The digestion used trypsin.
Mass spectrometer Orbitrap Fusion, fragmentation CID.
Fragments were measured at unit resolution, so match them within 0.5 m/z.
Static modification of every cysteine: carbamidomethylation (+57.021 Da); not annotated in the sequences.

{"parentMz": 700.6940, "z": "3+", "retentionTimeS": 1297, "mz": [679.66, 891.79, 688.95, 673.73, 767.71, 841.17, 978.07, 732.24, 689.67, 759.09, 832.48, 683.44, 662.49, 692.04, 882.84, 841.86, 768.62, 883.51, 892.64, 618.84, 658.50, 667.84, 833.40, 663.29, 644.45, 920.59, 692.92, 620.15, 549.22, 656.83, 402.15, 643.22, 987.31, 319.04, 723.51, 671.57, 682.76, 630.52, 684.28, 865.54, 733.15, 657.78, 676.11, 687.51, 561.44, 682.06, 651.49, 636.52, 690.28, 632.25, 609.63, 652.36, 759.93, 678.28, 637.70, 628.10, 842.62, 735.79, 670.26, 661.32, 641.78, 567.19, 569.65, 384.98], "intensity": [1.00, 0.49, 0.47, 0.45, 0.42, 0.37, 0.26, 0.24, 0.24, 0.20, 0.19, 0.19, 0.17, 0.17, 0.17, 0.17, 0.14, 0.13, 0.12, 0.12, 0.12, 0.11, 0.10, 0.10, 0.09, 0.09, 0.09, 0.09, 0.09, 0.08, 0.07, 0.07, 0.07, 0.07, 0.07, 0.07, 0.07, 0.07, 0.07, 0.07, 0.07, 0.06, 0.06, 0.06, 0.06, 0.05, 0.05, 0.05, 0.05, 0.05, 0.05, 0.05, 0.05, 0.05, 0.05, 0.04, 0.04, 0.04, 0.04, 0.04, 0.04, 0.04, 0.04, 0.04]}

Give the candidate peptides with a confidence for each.
GGGM(+15.99)TFAARPQNHEQKLNK
Assignment confidence: 99%
Also possible: none

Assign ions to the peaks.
{"y5": 630.52, "y12²⁺": 732.24, "y13²⁺": 767.71, "y14²⁺": 841.17, "y15²⁺": 891.79, "b4": 319.04, "b6": 567.19, "b9": 865.54, "b14²⁺": 735.79, "b17²⁺": 920.59, "b5-H2O": 402.15, "b6-H2O": 549.22, "b7-H2O": 620.15, "b13-H2O²⁺": 662.49}

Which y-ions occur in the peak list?
y5, y12, y13, y14 and y15.